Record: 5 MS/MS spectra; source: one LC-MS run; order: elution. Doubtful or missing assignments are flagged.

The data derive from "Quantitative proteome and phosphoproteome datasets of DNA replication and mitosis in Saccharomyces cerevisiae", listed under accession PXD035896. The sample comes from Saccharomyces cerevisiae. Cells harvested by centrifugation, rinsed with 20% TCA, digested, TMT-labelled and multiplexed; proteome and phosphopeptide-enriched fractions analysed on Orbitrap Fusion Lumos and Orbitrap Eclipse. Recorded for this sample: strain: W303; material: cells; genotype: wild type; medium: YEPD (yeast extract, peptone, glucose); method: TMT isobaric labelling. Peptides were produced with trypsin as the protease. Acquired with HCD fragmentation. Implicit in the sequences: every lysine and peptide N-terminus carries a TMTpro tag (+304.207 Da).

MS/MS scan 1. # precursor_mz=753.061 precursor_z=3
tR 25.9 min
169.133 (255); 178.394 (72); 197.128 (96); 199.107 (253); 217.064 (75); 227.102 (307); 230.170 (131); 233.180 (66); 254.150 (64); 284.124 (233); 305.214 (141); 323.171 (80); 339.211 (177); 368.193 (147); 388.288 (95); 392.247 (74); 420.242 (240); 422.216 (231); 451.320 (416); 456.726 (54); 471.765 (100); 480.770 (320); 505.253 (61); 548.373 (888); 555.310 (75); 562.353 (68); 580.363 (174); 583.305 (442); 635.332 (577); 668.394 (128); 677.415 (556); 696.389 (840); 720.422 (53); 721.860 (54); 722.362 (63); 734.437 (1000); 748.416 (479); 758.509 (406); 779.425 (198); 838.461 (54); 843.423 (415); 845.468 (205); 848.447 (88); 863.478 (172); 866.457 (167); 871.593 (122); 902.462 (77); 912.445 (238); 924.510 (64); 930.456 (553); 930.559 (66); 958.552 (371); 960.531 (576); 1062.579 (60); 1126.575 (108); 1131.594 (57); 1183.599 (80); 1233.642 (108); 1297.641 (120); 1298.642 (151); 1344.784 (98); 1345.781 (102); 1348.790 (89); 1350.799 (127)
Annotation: internal PV-CO 169.133, internal PV 197.128, internal PE-CO 199.107, internal PE 227.102, internal PVG 254.150, internal PEG 284.124, tag ion 305.214, y3^2+ 339.211, internal PVGN 368.193, a1 392.247, b1 420.242, y1 451.320, y6-H2O^2+ 471.765, y6^2+ 480.770, a2 555.310, y2-H2O 562.353, y2 580.363, b2 583.305, a3 668.394, y3 677.415, b3 696.389, y4 734.437, b4-CH4SO 779.425, b4 843.423, y5-H2O 845.468, y5 863.478, b5-CH4SO 866.457, a5 902.462, b5-H2O 912.445, b5 930.456, y6 960.531, b7-CH4SO 1062.579, b7 1126.575, y8 1131.594, b8 1183.599, b9-CH4SO 1233.642, b9 1297.641, b9 iso1 1298.642
Hits:
#1 DYIM(ox)SPVGNPEGPEK, probability 99%
Protein match: Fructose-bisphosphate aldolase (FBA1, P14540)

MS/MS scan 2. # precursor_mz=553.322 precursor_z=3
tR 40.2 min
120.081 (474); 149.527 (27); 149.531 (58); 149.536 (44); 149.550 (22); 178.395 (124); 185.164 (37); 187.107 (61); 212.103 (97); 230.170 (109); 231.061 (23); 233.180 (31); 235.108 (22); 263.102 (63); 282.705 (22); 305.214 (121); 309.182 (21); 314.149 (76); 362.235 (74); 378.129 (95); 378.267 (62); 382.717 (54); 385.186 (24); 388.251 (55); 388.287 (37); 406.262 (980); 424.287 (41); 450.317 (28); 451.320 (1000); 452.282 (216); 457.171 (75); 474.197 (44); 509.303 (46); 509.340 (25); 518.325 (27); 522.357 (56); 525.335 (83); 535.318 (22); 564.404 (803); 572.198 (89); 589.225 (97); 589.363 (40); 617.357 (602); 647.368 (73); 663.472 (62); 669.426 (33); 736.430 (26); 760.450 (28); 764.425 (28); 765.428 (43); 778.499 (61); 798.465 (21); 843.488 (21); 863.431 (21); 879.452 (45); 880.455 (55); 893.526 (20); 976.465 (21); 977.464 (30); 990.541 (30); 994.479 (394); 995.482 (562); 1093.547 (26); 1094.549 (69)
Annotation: F immonium 120.081, internal PN 212.103, internal DD 231.061, internal FD-CO 235.108, internal FD 263.102, y2^2+ 282.705, tag ion 305.214, internal FDD 378.129, a1 378.267, b1 406.262, y1 451.320, internal PNFD 474.197, y2 564.404, internal PNFDD 589.225, a3 589.363, b3 617.357, y3 663.472, a4 736.430, b4 764.425, b4 iso1 765.428, y4 778.499, b5 879.452, b5 iso1 880.455, y5 893.526, b6-H2O 976.465, b6-H2O iso1 977.464, b6 994.479, b6 iso1 995.482, b7 1093.547, b7 iso1 1094.549
Hits:
#1 TPNFDDVLK at M+1, probability 99%
Protein match: Cytochrome b-c1 complex subunit Rieske, mitochondrial (RIP1, P08067)

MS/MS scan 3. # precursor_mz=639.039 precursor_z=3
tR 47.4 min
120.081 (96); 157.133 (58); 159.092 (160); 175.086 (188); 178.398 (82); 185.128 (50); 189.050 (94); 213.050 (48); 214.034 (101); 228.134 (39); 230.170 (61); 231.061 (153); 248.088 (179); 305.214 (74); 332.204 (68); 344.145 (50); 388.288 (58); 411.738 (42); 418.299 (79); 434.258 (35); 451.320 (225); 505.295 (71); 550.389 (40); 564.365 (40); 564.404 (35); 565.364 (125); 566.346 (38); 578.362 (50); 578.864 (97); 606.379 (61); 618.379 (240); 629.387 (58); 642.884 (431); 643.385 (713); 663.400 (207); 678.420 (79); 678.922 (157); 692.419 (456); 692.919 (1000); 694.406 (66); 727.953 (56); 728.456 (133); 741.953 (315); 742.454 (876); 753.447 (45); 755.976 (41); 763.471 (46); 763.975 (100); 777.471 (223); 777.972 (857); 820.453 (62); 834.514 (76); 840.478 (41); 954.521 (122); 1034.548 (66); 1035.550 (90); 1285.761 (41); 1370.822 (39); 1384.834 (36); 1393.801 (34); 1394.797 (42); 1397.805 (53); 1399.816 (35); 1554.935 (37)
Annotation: F immonium 120.081, tag ion 305.214, y3^2+ 332.204, y1 451.320, y2 566.346, b3 606.379, y3 663.400, b4 753.447, b5 840.478
Hits:
#1 SLTFSN(deam)VVVPDK, probability 50%
#2 SLTFSNVVVPDK at M+1, probability 15%

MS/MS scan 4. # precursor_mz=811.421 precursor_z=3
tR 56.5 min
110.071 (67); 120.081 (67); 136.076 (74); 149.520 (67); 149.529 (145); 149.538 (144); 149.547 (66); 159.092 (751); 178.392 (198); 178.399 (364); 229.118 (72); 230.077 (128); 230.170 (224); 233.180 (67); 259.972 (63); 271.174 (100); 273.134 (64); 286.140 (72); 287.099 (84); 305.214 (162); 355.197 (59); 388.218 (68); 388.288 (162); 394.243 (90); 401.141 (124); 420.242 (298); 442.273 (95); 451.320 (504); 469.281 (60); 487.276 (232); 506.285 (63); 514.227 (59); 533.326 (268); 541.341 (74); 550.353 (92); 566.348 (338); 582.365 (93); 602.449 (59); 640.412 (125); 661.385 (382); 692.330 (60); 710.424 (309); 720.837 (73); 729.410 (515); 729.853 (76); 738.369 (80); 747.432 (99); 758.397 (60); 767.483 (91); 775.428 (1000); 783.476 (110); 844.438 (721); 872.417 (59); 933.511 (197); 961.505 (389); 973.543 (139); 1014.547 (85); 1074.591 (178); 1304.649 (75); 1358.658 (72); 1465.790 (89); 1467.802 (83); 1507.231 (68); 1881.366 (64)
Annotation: Y immonium 136.076, W immonium 159.092, internal ID 229.118, internal ND 230.077, internal GID 286.140, internal DNG 287.099, tag ion 305.214, internal NDNG 401.141, b1 420.242, y1 451.320, b2 533.326, y2 566.348, b3 661.385, y3 729.410, a4 747.432, b4-NH3 758.397, b4 775.428, y4 844.438, a5 933.511, b5 961.505, y6 1014.547, b6 1074.591
Hits:
#1 DLQNWLNDNGIDYDK at M+1, probability 90%
#2 DLQNWLN(deam)DNGIDYDK, probability 5%
Protein match: Meiotic sister chromatid recombination protein 1 (MSC1, Q03104)

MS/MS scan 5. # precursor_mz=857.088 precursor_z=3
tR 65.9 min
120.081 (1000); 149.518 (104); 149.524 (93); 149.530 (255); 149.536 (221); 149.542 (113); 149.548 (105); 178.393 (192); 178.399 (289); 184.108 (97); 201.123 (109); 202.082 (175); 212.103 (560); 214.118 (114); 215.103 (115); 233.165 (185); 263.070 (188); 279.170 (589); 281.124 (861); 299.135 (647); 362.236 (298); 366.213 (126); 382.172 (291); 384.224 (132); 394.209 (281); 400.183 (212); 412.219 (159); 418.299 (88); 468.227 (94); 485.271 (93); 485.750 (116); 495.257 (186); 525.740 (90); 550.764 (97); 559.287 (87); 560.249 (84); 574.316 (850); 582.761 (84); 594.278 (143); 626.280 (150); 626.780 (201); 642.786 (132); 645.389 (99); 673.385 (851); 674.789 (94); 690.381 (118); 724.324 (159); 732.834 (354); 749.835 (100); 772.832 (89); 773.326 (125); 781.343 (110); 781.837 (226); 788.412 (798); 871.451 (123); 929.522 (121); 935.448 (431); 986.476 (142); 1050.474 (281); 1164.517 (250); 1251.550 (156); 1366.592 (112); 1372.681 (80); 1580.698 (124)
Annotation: F immonium 120.081, y2 279.170, internal PNS-H2O 281.124, internal PNS 299.135, b1 362.236, internal TPNS 400.183, internal VTPN 412.219, internal PNSIF 559.287, b3 574.316, a4 645.389, b4 673.385, y6 690.381, b5 788.412, b6-CH4SO 871.451, b6 935.448, b7-CH4SO 986.476, b7 1050.474, b8 1164.517, b9 1251.550
Hits:
#1 GPDVDM(ox)DNSNVDVVTPNSIFI at M+1, probability 99%
Protein match: Translation machinery-associated protein 17 (TMA17, Q12513)